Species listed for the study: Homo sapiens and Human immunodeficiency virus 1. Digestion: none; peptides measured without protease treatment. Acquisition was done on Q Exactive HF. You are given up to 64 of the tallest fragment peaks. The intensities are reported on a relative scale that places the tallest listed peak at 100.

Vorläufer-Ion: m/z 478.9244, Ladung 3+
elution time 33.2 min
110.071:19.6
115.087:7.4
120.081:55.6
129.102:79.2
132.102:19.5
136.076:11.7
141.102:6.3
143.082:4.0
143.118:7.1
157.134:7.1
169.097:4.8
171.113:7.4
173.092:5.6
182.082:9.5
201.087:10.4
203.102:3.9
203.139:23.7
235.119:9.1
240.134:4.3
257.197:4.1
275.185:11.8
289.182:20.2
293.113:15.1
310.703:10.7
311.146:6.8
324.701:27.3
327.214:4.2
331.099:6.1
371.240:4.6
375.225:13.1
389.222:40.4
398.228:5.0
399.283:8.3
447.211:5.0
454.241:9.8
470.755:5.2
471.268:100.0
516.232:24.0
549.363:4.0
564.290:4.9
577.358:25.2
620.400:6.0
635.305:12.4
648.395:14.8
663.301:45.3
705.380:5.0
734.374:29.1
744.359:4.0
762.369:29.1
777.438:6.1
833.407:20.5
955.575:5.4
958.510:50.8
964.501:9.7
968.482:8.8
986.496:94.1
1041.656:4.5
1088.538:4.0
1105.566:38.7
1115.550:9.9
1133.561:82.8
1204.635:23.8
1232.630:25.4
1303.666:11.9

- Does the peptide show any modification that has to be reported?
  No, none to report.

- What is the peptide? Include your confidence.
  KARDPHSGHFVAL
Probability correct: 0.99

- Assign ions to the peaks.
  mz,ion
471.27,b4+
986.50,b9+
1133.56,b10+
120.08,imm F
663.30,internal PHSGHF
1105.57,a10+
1232.63,b11+
516.23,internal PHSGH
1204.64,a11+
203.14,y2+
110.07,imm H
132.10,y1+
1303.67,b12+
1115.55,b10-H2O+
454.24,b4-NH3+
964.50,y9+
968.48,b9-H2O+
705.38,b6+

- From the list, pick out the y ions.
  y1, y2 and y9.